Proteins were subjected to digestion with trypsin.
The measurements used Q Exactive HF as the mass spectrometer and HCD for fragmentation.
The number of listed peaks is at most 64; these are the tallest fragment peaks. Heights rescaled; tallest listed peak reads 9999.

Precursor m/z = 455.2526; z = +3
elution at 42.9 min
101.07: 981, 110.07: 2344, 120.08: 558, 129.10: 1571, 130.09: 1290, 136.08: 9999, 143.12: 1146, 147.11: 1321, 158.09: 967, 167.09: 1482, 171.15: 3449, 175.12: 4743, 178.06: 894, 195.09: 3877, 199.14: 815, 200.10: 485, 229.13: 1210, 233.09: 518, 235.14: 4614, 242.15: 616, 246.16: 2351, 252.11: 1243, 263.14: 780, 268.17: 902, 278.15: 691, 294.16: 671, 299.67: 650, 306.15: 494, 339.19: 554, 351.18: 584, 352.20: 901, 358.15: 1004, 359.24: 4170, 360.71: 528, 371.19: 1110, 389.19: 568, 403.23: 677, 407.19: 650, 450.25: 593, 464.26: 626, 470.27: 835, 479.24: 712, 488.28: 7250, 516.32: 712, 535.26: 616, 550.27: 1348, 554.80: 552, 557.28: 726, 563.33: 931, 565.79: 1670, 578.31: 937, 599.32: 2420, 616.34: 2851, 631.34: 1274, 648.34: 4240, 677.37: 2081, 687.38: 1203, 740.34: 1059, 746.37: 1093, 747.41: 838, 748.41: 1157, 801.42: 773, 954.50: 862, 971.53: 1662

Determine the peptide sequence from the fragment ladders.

The precursor at m/z 455.2526 with charge 3+ has a neutral mass of 1362.736 Da.

y fragments, read from the C-terminus, starting with one water and one proton (19.018):
y1 175.12: +156.10 = R
y2 246.16: +71.04 = A
y3 359.24: +113.08 = L/I
y4 488.28: +129.04 = E
y5 616.34: +128.06 = Q
y6 687.38: +71.04 = A
y7 801.42: +114.04 = N
y9 971.53: +170.11 = a gap consistent with A + V, or G + L/I
Whole peptide (MH+) minus the last y ion: 392.21 = a gap of unknown composition

b series, N-terminal end first, starting from the mass of a proton (1.007):
b2 199.14: +198.13 = a gap consistent with V + V
b ion 450.25: +251.11 = a gap consistent with H + N
b ion 563.33: +113.08 = L/I
b ion 677.37: +114.04 = N
b ion 748.41: +71.04 = A

Joining the ladders at b 199.14 and y 971.53: 194.08 = a gap consistent with G + H
Joining the ladders at b 450.25 and y 971.53: 57.03 = G

So far the sequence reads [198.13 Da][194.08 Da]GLNAQELAR, with masses in place of the unread parts. I and L are not distinguished.

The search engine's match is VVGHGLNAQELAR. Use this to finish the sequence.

198.13 = VV (calculated 198.137)
194.08 = GH (calculated 194.080)
Whole peptide: calculated 1362.737 Da, measured 1362.736.

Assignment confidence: 0.99
Identified fragments:
| m/z | ion |
|---|---|
| 101.07 | Q immonium |
| 110.07 | H immonium |
| 158.09 | y1-NH3 |
| 167.09 | int(GH-CO) |
| 171.15 | a2 |
| 175.12 | y1 |
| 195.09 | int(GH) |
| 199.14 | b2 |
| 200.10 | int(AQ) |
| 229.13 | y2-NH3 |
| 246.16 | y2 |
| 252.11 | int(GHG) |
| 294.16 | int(VGH) |
| 299.67 | y5-H2O²⁺ |
| 339.19 | b7²⁺ |
| 351.18 | int(VGHG) |
| 359.24 | y3 |
| 371.19 | int(QEL) |
| 450.25 | b5 |
| 470.27 | y4-H2O |
| 488.28 | y4 |
| 554.80 | y10²⁺ |
| 563.33 | b6 |
| 599.32 | y5-NH3 |
| 616.34 | y5 |
| 677.37 | b7 |
| 687.38 | y6 |
| 748.41 | b8 |
| 801.42 | y7 |
| 954.50 | y9-NH3 |
| 971.53 | y9 |